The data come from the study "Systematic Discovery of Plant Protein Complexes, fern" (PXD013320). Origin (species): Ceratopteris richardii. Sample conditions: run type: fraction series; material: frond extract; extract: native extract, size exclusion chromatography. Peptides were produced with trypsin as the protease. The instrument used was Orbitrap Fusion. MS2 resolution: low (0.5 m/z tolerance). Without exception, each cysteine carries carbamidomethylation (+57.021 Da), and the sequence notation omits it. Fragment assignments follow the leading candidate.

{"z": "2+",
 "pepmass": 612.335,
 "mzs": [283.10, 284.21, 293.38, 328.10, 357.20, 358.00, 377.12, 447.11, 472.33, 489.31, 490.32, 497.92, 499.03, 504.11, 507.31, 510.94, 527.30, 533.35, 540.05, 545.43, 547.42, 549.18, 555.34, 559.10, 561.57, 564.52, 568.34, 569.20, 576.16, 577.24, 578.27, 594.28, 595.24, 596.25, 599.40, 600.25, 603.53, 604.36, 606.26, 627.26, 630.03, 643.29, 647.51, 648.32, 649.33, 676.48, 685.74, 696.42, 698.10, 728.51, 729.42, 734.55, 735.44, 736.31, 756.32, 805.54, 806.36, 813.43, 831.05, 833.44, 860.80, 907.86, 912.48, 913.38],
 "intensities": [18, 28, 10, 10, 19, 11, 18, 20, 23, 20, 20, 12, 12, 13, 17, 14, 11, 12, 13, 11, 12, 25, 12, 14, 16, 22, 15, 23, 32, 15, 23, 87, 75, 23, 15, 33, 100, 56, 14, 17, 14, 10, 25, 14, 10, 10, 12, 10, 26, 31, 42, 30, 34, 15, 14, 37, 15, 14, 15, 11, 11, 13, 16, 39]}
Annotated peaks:
| m/z | ion |
|---|---|
| 489.31 | y4 |
| 576.16 | y5 |
| 647.51 | y6 |
| 734.55 | y7 |
| 805.54 | y8 |
| 490.32 | b5 |
| 735.44 | b8 |
| 472.33 | b5-H2O or y4-NH3 |
| 603.53 | parent-H2O++ |
| 736.31 | b8 13C |
| 806.36 | y8 13C |
Match: GFTLASASTIQK (0.90)
Elemental formula: C54H90N14O18
Calculated monoisotopic mass: 1222.6558 Da
Explained intensity: 25%
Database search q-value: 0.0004
Source protein: Large ribosomal subunit protein uL18c (KP509_13G022200, A0A8T2TE13)
Location: 96-107
Taxon: Ceratopteris richardii
Precursor neutral mass: 1222.655 Da
Residues the ladder does not order: G1-L4, T9-K12